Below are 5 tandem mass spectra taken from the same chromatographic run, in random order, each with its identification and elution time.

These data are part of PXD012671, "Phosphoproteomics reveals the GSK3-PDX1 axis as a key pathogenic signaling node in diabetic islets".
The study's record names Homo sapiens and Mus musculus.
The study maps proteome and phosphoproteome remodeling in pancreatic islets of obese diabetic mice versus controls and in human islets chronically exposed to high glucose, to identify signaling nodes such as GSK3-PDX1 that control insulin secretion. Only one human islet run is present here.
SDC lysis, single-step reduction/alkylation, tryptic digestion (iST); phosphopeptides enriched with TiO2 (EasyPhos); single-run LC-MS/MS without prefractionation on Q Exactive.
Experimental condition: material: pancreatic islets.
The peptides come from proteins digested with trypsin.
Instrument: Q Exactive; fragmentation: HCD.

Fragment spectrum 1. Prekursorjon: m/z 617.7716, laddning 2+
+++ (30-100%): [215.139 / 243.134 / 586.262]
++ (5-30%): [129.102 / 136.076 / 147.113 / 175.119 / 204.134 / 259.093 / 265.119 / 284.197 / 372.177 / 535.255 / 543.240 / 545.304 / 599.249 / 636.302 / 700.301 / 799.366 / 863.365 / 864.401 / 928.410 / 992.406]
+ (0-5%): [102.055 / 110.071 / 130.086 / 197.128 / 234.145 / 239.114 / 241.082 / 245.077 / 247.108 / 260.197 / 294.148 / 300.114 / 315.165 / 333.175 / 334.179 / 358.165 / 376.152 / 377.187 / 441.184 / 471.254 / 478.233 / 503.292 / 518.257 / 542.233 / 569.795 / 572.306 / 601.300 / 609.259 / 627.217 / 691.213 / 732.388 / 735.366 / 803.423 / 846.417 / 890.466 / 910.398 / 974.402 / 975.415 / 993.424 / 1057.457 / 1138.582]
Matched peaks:
- a2, 215.139
- b2, 243.134
- y6-CH4SO, 636.302
- y5, 599.249
- y8-CH4SO, 928.410
- y6, 700.301
- b3, 372.177
- y5-CH4SO, 535.255
- y7-CH4SO, 799.366
- y8, 992.406
- y7, 863.365
- imm Y, 136.076
- y1-H2O, 129.102
- y1, 147.113
- imm E, 102.055
- y3-CH4SO, 377.187
- y2, 294.148
- y4, 542.233
- y3, 441.184
- y9-CH4SO, 1057.457
- precursor-NH3++, 609.259
- y4-CH4SO, 478.233
- y1-NH3, 130.086
- y8-H2O, 974.402
Likeliest peptide: LEEYTGTM[Oxidation]M[Oxidation]K, high
Elution time: 24.8 minutes

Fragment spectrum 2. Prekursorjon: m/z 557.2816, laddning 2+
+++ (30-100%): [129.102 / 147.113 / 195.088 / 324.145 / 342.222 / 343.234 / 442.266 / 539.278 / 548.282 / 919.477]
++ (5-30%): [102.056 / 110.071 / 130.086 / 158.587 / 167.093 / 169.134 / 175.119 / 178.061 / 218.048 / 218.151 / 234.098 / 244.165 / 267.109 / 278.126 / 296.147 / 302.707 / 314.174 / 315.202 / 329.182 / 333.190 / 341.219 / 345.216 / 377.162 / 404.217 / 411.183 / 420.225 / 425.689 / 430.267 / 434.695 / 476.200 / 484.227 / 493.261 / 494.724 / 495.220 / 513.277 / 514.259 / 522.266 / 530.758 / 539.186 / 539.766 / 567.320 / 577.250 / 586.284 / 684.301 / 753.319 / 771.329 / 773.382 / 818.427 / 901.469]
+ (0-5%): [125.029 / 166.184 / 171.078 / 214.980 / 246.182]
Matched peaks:
- b2, 195.088
- y1, 147.113
- y1-H2O, 129.102
- y9, 919.477
- y3, 343.234
- precursor-H2O++, 548.282
- y1-NH3, 130.086
- imm H, 110.071
- a2, 167.093
- y8, 818.427
- y4, 430.267
- y9-H2O, 901.469
- b8-H2O, 753.319
- b8-H2O++, 377.162
- b9-H2O++, 425.689
- b8, 771.329
- b10++, 484.227
- b7, 684.301
- y5, 567.320
- b9++, 434.695
- b3-H2O, 278.126
- y2, 246.182
Likeliest peptide: GHTGGHHSPVK, high
Elution time: 3.8 minutes

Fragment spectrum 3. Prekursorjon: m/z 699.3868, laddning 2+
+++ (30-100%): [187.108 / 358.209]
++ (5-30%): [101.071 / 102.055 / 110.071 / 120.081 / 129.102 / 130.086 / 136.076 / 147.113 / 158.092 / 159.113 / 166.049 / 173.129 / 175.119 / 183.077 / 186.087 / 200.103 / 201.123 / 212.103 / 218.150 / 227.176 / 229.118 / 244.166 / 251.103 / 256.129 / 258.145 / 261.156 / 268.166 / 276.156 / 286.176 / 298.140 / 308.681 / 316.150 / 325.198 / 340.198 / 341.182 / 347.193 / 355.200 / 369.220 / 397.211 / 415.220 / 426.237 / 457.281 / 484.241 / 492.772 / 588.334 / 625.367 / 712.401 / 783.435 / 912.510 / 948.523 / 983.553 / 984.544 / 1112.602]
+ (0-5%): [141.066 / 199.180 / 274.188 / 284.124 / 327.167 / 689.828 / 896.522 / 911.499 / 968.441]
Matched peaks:
- y3, 358.209
- b2, 187.108
- a2, 159.113
- y8, 783.435
- y1, 147.113
- y1-H2O, 129.102
- int VE, 229.118
- y6, 625.367
- b3, 286.176
- y7, 712.401
- y10, 983.553
- int SI, 201.123
- int PN, 212.103
- y1-NH3, 130.086
- y2, 261.156
- int VES-H2O, 298.140
- b5-H2O, 484.241
- y11, 1112.602
- int VES, 316.150
- b3-H2O, 268.166
- y3-NH3, 341.182
- b4, 415.220
- y3-H2O, 340.198
- y4, 457.281
- imm E, 102.055
- int SI-CO, 173.129
- int ASP, 256.129
- int SPAV, 355.200
- b4-H2O, 397.211
- y9, 896.522
- int ASPA, 327.167
Likeliest peptide: SVVESIASPAVPNK, high
Elution time: 61.7 minutes

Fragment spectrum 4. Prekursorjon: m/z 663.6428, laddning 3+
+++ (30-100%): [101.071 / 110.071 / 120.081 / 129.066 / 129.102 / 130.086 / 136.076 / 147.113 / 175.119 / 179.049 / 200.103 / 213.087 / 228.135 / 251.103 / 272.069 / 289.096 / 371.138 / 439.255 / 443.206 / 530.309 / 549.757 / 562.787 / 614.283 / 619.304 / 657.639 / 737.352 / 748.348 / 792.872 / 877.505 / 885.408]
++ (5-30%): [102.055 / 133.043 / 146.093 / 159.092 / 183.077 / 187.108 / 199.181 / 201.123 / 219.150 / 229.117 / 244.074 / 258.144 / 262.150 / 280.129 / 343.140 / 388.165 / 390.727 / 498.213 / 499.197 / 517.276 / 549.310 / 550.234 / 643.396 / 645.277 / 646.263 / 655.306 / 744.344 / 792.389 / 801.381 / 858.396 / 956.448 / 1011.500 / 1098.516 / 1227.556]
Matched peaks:
- b2-NH3, 272.069
- y1-H2O, 129.102
- y1, 147.113
- y13++, 737.352
- imm H, 110.071
- imm F, 120.081
- precursor-H2O+++, 657.639
- a1, 101.071
- b3-NH3, 371.138
- int VQ, 228.135
- y14-NH3++, 792.872
- y7, 885.408
- y11++, 614.283
- y7++, 443.206
- y1-NH3, 130.086
- b2, 289.096
- y6, 748.348
- y5, 619.304
- y10++, 549.757
- b3, 388.165
- imm C(cam), 133.043
- y8, 956.448
- y2-NH3, 258.144
- y11, 1227.556
- int VE, 229.117
- b5-H2O, 645.277
- b6-H2O, 744.344
- imm E, 102.055
- int VE-CO, 201.123
- b4-NH3, 499.197
- y10, 1098.516
- b5-NH3, 646.263
- b4-H2O, 498.213
- y12-NH3++, 655.306
- y14++, 801.381
Likeliest peptide: QC[Carbamidomethyl]VQFVEAAAHESEQQK, high
Elution time: 51.8 minutes

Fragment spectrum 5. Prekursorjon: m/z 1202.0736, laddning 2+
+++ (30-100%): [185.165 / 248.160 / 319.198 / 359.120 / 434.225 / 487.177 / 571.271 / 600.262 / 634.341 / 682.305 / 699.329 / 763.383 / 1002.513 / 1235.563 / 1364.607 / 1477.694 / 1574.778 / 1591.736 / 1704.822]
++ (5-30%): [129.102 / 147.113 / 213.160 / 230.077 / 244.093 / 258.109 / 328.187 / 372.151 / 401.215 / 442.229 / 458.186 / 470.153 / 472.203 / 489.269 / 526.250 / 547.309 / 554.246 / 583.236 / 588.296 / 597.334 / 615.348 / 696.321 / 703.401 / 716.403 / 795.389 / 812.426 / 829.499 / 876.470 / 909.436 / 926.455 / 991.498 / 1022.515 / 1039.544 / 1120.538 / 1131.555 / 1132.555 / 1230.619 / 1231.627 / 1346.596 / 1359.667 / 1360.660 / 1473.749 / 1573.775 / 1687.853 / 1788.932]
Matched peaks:
- y4, 434.225
- y6, 634.341
- y12, 1364.607
- y14, 1591.736
- y11, 1235.563
- y7, 763.383
- b5, 571.271
- y3, 319.198
- int DNE, 359.120
- y13, 1477.694
- a2, 185.165
- y2, 248.160
- y15, 1704.822
- b6, 699.329
- int DNEQ, 487.177
- b6-NH3, 682.305
- b2, 213.160
- b7-NH3, 795.389
- y8, 876.470
- int DN, 230.077
- y5, 547.309
- b5-NH3, 554.246
- y1, 147.113
- y10, 1120.538
- y9, 991.498
- int NEQ, 372.151
- b3, 328.187
- int NE, 244.093
- b9, 1039.544
- b4, 442.229
- y12-H2O, 1346.596
- b8-NH3, 909.436
- int NLED, 472.203
- y1-H2O, 129.102
- b9-NH3, 1022.515
- b8, 926.455
- int EQ, 258.109
- int VDNE, 458.186
Likeliest peptide: LVDNEQLNLEDEDIESIDATK, high
Elution time: 83.6 minutes